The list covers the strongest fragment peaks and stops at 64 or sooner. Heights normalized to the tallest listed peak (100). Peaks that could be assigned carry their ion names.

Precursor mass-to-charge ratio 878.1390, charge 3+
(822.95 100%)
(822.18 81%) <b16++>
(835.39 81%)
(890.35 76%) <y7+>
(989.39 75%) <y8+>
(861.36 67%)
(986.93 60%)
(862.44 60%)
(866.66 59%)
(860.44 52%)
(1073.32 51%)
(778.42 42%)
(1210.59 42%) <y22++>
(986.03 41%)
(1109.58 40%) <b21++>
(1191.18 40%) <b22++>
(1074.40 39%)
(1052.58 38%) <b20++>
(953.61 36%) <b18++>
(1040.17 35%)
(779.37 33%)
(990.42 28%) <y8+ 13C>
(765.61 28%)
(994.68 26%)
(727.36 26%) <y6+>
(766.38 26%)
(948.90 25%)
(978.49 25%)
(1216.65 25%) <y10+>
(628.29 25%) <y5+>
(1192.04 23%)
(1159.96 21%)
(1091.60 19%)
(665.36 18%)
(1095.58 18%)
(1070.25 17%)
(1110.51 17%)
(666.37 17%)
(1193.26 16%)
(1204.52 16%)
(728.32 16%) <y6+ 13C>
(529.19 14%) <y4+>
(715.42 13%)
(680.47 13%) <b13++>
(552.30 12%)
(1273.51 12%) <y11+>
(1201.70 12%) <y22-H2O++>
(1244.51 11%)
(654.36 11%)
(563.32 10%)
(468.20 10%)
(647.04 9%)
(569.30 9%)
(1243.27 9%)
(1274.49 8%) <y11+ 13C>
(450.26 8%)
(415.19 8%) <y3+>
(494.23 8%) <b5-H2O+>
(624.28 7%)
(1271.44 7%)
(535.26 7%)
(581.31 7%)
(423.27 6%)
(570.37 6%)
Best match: LVEGILHAPDAGWGNLVYVVNYPK(+8.01) 0.90
PTMs: a heavy SILAC label on K24; Calculated monoisotopic mass: 2631.3941 Da; Error: +0.4 ppm; Protein: TAR DNA-binding protein 43 (TARDBP, Q13148); Residues: 56-79; Taxon: Homo sapiens; Neutral mass: 2631.395 Da

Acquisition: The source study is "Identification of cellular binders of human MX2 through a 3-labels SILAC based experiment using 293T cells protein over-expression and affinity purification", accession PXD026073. The sample analysed here came from Homo sapiens. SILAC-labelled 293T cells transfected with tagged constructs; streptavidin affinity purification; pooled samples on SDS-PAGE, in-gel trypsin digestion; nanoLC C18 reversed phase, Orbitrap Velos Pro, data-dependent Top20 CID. The sample: strain: 293T; material: cell lysate; extract: streptavidin affinity purification. Digested with trypsin. Data acquired on LTQ Orbitrap Velos. Fragment tolerance: 0.5 m/z.